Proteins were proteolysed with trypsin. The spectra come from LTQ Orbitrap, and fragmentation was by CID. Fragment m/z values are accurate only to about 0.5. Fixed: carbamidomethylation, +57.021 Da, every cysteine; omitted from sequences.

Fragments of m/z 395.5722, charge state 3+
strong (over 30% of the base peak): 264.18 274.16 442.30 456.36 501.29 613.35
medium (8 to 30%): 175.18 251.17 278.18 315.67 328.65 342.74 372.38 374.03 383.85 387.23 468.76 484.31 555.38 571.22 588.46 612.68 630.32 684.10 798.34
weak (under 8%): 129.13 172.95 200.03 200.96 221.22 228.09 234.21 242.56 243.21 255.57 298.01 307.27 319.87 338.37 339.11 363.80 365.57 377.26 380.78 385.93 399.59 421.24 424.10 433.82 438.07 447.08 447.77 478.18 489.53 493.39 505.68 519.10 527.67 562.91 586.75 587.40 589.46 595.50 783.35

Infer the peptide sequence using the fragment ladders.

The neutral mass is 1183.695 Da for the 3+ precursor at m/z 395.5722.

The y ions, taken from the C-terminus, build up from water plus a proton (19.018):
y1 175.18: +156.16 = R
y2 274.16: +98.98 = V
y3 387.23: +113.07 = L/I
y4 501.29: +114.06 = N
y5 630.32: +129.03 = E
Between the last y ion and the whole peptide (MH+): 554.38 = a gap of unknown composition

Reading the b ions from the N-terminus, with a proton (1.007) as the start:
b2 200.03: +199.02 = possibly A + K/Q (order not shown)
b4 442.30: +242.27 = possibly E + L/I, or K/Q + N (order not shown)
b5 555.38: +113.08 = L/I
b7 798.34: +242.96 = possibly D + K/Q, or E + N, or G + W, or R + S (order not shown)
Gap from the last b ion to MH+ - H2O: 368.35 = a gap of unknown composition

So far the sequence reads [199.02 Da][242.27 Da]LENLVR, with masses in place of the unread parts. Each L may be isoleucine.

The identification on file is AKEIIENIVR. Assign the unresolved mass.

AK accounts for the 199.02 gap (calc. 199.132).
EI accounts for the 242.27 gap (calc. 242.127).
Peptide mass: 1183.692 Da (calculated).

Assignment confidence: 99%
Fragment ions:
* 175.18 = y1
* 274.16 = y2
* 387.23 = y3
* 501.29 = y4
* 251.17 = y4²⁺
* 630.32 = y5
* 315.67 = y5²⁺
* 372.38 = y6²⁺
* 493.39 = y8²⁺
* 200.03 = b2
* 442.30 = b4
* 555.38 = b5
* 278.18 = b5²⁺
* 342.74 = b6²⁺
* 798.34 = b7
* 456.36 = b8²⁺
* 484.31 = y4-NH3 or y8-H2O²⁺